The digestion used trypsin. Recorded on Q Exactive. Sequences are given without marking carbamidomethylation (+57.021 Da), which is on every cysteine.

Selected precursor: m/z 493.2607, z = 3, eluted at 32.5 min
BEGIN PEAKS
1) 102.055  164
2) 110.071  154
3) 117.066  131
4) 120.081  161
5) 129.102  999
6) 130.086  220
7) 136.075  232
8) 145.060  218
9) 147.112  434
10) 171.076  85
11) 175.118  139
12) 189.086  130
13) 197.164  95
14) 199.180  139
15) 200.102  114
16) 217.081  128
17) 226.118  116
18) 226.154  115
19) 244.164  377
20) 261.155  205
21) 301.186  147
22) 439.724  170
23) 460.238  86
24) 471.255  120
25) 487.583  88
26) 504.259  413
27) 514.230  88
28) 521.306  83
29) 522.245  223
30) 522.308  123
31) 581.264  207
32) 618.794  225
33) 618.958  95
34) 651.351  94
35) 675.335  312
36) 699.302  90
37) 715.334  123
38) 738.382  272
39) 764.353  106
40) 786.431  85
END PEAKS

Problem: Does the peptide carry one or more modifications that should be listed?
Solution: Nope.

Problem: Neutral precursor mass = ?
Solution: Take the m/z, subtract 1.00728, multiply what remains by 3, and you get 1476.760 Da.

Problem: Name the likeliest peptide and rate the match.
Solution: KLNDYRLDESPK
Estimated confidence: secure

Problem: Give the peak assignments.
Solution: 102.055 imm E | 129.102 y1-H2O | 130.086 y1-NH3 | 136.075 imm Y | 147.112 y1 | 226.154 y2-H2O | 244.164 y2 | 460.238 y4 | 471.255 b4 | 487.583 prec-NH3^3 | 504.259 y8^2 | 618.794 y10^2 | 675.335 y11^2

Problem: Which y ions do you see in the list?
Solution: y1, y2, y4, y8, y10 and y11.

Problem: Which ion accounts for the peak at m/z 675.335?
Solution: Ion y11^2 is the peak at m/z 675.335: the last 11 residues (LNDYRLDESPK), charge 2+.

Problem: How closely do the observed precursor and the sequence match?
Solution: Theory gives m/z 493.2597; the error is then +2.0 ppm.

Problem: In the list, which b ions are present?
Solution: b4.